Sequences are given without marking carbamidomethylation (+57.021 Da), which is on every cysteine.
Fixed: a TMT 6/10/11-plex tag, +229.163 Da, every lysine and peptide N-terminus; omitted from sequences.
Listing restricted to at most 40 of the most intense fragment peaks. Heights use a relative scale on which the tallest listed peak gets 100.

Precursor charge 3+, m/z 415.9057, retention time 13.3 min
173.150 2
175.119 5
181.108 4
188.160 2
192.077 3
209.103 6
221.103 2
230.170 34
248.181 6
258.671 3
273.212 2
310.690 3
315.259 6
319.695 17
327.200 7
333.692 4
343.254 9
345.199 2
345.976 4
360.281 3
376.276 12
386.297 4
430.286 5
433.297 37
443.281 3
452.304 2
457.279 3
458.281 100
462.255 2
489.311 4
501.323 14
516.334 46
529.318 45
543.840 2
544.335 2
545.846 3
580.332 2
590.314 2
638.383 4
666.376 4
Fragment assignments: 376.28 is y(1) +K, 433.30 is y(2) +G, 580.33 is y(3) +M[+15.9949], 343.25 is b(1) +L, 458.28 is b(2) +D, 529.32 is b(3) +A, 666.38 is b(4) +H, 333.69 is b(4)++, 516.33 is y(3)-CH4SO, 315.26 is a(1), 430.29 is a(2), 501.32 is a(3), 638.38 is a(4), 181.11 is internal-AH-CO, 209.10 is internal-AH, 230.17 is whole tag
Plausible peptides:
1. LDAHM[+15.9949]GK (secure)
Mods: oxidation on M5
Molecular formula: C48[13C]8H94N12[15N]2O15S
Explained intensity: 79%
Cleavages seen: 6 of 6
Observed mass: 1244.695 Da
Stretches of unproven order: none

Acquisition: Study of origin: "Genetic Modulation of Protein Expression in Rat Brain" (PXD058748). Organism(s): Rattus norvegicus. Recorded for this sample: material: whole brain. The proteins underwent trypsin digestion. Spectra were recorded on Orbitrap Fusion using HCD fragmentation.